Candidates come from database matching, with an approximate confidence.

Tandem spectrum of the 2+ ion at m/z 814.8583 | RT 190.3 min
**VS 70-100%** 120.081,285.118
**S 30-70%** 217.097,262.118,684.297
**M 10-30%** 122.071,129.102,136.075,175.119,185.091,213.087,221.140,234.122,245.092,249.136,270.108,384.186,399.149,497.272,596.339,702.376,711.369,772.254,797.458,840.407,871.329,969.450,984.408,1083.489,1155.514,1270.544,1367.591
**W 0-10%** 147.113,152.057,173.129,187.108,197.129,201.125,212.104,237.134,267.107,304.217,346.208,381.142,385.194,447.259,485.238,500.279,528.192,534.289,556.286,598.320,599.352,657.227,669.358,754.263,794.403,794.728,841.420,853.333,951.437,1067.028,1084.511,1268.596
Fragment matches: 285.12 -> y2 +HE, 384.19 -> y3 +V, 497.27 -> y4 +I, 596.34 -> y5 +V, 711.37 -> y6 +D, 840.41 -> y7 +E, 969.45 -> y8 +E, 1155.51 -> y10 +GE, 1270.54 -> y11 +D, 1367.59 -> y12 +P, 684.30 -> y12 2+, 262.12 -> b2 +FN, 267.11 -> y2-H2O, 951.44 -> y8-H2O, 245.09 -> b2-NH3, 234.12 -> a2, 185.09 -> PD-CO internal, 212.10 -> NP internal, 213.09 -> PD internal, 237.13 -> VH internal, 270.11 -> PDG internal, 399.15 -> PDGE internal, 528.19 -> PDGEE internal, 120.08 -> Imm-F
ID: FNPDGEEEDVIVHE, 0.99
Modified residues: none
Formula: C70H101N17O28
Theoretical neutral mass: 1627.7002 Da
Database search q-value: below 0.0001
Protein match: Centrosomal protein of 170 kDa (CEP170, U3EPZ5)
Residues: 1581-1594
Neutral mass: 1627.702 Da
Order taken from the database: F1-N2, G5-E6, H13-E14

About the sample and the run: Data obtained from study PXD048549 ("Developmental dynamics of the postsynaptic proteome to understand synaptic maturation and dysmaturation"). Species in the dataset: Callithrix jacchus and Mus musculus. Digestion was done with trypsin. Spectra from Q Exactive HF-X, fragmentation method HCD.